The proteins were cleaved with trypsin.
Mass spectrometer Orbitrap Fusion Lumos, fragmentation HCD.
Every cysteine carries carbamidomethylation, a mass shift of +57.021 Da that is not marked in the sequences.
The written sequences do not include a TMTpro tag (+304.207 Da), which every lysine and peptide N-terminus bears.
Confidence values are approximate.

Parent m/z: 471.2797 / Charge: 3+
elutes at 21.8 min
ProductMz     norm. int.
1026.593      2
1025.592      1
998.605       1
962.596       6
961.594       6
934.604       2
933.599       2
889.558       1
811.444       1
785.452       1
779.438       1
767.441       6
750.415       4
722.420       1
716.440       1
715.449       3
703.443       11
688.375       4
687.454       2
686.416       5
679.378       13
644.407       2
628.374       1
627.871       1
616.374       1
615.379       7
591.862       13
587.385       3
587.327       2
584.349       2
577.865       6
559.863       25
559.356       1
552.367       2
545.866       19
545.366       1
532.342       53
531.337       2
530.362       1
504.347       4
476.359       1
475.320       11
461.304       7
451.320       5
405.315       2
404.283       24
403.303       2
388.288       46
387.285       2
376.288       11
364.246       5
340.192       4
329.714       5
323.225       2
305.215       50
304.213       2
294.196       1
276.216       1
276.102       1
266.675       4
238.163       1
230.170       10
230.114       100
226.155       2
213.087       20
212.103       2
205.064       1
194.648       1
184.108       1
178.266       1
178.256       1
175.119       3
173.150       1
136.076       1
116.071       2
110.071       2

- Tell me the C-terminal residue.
  Asparagine, symbol N.

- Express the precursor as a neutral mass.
  Taking the proton mass 1.00728 off the m/z and then multiplying by 3 gives 1410.817 Da.

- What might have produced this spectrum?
  * VAGM(ox)AKPN 0.99

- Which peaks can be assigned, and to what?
  230.114 = y2, 532.342 = b3, 305.215 = cleaved tag, 404.283 = b1, 213.087 = y2-NH3, 591.862 = b6²⁺, 679.378 = b4, 475.320 = b2, 376.288 = a1, 615.379 = b4-CH4SO, 686.416 = b5-CH4SO, 504.347 = a3, 750.415 = b5, 212.103 = y2-H2O, 644.407 = y3-H2O, 530.362 = int(KP), 722.420 = a5, 205.064 = int(GM(ox)), 276.102 = int(AGM(ox))

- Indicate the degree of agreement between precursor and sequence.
  Against the calculated m/z of 471.2789, the error is +1.6 ppm.

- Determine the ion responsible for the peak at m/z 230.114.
  The peak at m/z 230.114 belongs to y2, i.e. the last 2 residues (PN), charge 1+.

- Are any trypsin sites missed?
  Missed cleavages: none.

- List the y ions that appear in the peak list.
  y2.